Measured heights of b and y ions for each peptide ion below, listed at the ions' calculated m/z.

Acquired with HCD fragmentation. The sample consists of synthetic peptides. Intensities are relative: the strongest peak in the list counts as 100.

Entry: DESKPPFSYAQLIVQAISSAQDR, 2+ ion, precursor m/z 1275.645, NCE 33
[175.12, 27] (y1)
[245.08, 6] (b2)
[557.26, 11] (b5)
[576.27, 5] (y5)
[663.31, 23] (y6)
[776.39, 7] (y7)
[847.43, 13] (y8)
[975.49, 18] (y9)
[1046.05, 100] (y19²⁺)
[1074.55, 32] (y10)
[1110.09, 6] (y20²⁺)
[1187.64, 25] (y11)
[1300.72, 22] (y12)
[1428.78, 12] (y13)
[1499.82, 19] (y14)
[1662.88, 13] (y15)
[1994.03, 12] (y18)

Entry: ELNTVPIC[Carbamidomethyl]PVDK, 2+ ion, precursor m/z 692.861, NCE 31
[147.11, 25] (y1)
[243.13, 23] (b2)
[262.14, 12] (y2)
[357.18, 24] (b3)
[414.72, 8] (y7²⁺)
[458.26, 35] (y4)
[557.29, 8] (b5)
[618.29, 22] (y5)
[628.34, 5] (y11²⁺)
[654.35, 7] (b6)
[731.38, 5] (y6)
[828.43, 100] (y7)
[927.46, 1] (b8)
[927.50, 6] (y8)
[1028.54, 4] (y9)
[1142.59, 3] (y10)
[1238.61, 1] (b11)
[1255.67, 1] (y11)

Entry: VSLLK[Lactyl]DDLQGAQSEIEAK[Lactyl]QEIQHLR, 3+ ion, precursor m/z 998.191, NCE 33
[175.12, 100] (y1)
[187.11, 18] (b2)
[288.20, 29] (y2)
[300.19, 23] (b3)
[425.26, 27] (y3)
[923.51, 32] (y7)
[1123.62, 23] (y8)
[1194.66, 34] (y9)
[1323.70, 37] (y10)
[1436.79, 44] (y11)
[1652.86, 23] (y13)

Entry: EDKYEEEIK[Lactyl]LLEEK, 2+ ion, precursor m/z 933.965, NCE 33
[147.11, 100] (y1)
[373.17, 32] (b3)
[536.24, 60] (b4)
[665.28, 28] (b5)
[794.32, 24] (b6)
[923.36, 15] (b7)
[1036.45, 15] (b8)
[1236.56, 17] (b9)
[1349.65, 14] (b10)

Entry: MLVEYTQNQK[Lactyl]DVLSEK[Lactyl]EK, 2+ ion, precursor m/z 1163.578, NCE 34
[147.11, 17] (y1)
[245.13, 99] (b2)
[276.16, 17] (y2)
[344.20, 32] (b3)
[473.24, 25] (b4)
[476.27, 66] (y3)
[605.31, 18] (y4)
[636.31, 8] (b5)
[692.35, 100] (y5)
[805.43, 62] (y6)
[904.50, 30] (y7)
[1019.53, 46] (y8)
[1219.64, 34] (y9)
[1347.70, 15] (y10)
[1461.74, 31] (y11)
[1589.80, 11] (y12)
[1690.85, 17] (y13)

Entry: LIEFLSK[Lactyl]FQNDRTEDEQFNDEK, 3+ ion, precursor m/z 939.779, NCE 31
[147.11, 10] (y1)
[227.18, 100] (b2)
[253.12, 4] (y4²⁺)
[276.16, 30] (y2)
[356.22, 45] (b3)
[391.18, 18] (y3)
[503.29, 20] (b4)
[505.23, 32] (y4)
[616.37, 5] (b5)
[652.29, 10] (y5)
[703.40, 1] (b6)
[705.81, 3] (y11²⁺)
[763.32, 7] (y12²⁺)
[780.35, 12] (y6)
[820.35, 10] (y13²⁺)
[884.37, 13] (y14²⁺)
[897.46, 4] (b14²⁺)
[903.52, 1] (b7)
[909.39, 13] (y7)
[957.91, 39] (y15²⁺)
[1024.42, 3] (y8)
[1050.59, 1] (b8)
[1057.97, 15] (y16²⁺)
[1101.48, 87] (y17²⁺)
[1158.02, 33] (y18²⁺)
[1231.56, 20] (y19²⁺)
[1254.51, 1] (y10)
[1296.08, 35] (y20²⁺)
[1352.62, 5] (y21²⁺)
[1407.72, 1] (b11)
[1410.61, 7] (y11)
[1525.64, 1] (y12)
[1639.68, 2] (y13)
[1767.74, 1] (y14)
[1914.81, 2] (y15)